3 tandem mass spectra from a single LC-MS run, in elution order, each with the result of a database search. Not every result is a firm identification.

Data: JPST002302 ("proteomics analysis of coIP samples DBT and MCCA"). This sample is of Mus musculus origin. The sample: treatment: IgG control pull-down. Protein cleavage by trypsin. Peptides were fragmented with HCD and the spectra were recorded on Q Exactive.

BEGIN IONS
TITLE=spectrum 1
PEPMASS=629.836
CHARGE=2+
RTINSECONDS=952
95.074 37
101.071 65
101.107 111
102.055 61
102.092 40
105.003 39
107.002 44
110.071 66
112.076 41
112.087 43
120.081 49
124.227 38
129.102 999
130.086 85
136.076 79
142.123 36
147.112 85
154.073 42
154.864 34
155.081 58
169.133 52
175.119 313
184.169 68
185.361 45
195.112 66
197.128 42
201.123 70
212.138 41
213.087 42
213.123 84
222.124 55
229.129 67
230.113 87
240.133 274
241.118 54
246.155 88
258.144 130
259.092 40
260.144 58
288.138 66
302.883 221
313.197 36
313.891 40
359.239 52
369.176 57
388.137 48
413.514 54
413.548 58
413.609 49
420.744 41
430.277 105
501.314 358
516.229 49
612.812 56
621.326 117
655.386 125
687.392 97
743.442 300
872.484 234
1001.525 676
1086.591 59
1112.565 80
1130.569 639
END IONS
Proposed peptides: {"KEEELAQQRK": 0.60}
Labelled peaks: 101.071 imm(Q), 101.107 a1, 102.055 imm(E), 112.087 imm(R-NH3), 129.102 y1-H2O, 130.086 y1-NH3, 147.112 y1, 240.133 b2-H2O, 241.118 b2-NH3, 258.144 b2, 369.176 b3-H2O, 516.229 b4, 621.326 precursor-NH3++, 743.442 y6, 872.484 y7, 1001.525 y8, 1112.565 b9, 1130.569 y9

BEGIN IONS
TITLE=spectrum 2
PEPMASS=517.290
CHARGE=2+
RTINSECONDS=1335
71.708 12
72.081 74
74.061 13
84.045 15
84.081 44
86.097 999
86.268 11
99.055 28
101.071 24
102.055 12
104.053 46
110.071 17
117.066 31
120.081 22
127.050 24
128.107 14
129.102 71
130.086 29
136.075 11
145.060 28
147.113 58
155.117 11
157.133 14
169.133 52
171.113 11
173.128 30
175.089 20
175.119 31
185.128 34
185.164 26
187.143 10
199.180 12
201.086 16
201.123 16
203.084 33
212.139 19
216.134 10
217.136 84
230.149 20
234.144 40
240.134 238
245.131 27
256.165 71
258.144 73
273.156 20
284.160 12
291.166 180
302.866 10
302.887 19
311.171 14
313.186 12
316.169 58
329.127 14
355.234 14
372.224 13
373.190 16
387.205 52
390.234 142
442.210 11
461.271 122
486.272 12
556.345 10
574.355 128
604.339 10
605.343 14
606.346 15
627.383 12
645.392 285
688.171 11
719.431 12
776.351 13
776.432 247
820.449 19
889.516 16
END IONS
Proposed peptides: {"GSIMALAVGSK": 0.99}
Labelled peaks: 72.081 imm(V), 84.081 imm(K-NH3), 86.097 imm(L/I), 104.053 imm(M), 117.066 a2, 127.050 b2-H2O, 129.102 y1-H2O, 130.086 y1-NH3, 145.060 b2, 147.113 y1, 157.133 internal AL-CO, 171.113 internal AV, 173.128 internal SI-CO, 175.089 internal MA-CO, 185.128 internal AL, 201.123 internal SI, 203.084 internal MA, 216.134 y2-H2O, 217.136 internal IM-CO, 230.149 a3, 234.144 y2, 240.134 b3-H2O, 245.131 internal IM, 256.165 internal ALA, 258.144 b3, 273.156 y3-H2O, 291.166 y3, 316.169 internal IMA, 355.234 internal ALAV, 372.224 y4-H2O, 387.205 internal MALA, 390.234 y4, 442.210 b5-H2O, 461.271 y5, 556.345 y6-H2O, 574.355 y6, 627.383 y7-H2O, 645.392 y7, 776.432 y8, 889.516 y9

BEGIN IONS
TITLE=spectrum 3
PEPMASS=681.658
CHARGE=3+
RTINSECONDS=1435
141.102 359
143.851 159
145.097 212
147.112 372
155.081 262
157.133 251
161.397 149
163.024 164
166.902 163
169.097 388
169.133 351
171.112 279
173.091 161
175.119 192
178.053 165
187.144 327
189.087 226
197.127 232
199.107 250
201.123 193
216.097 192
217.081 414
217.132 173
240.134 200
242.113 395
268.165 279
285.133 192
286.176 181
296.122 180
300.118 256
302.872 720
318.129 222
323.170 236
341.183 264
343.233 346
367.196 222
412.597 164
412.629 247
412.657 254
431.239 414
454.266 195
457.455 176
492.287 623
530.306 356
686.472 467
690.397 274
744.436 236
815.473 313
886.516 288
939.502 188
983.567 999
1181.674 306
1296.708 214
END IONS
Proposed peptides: unknown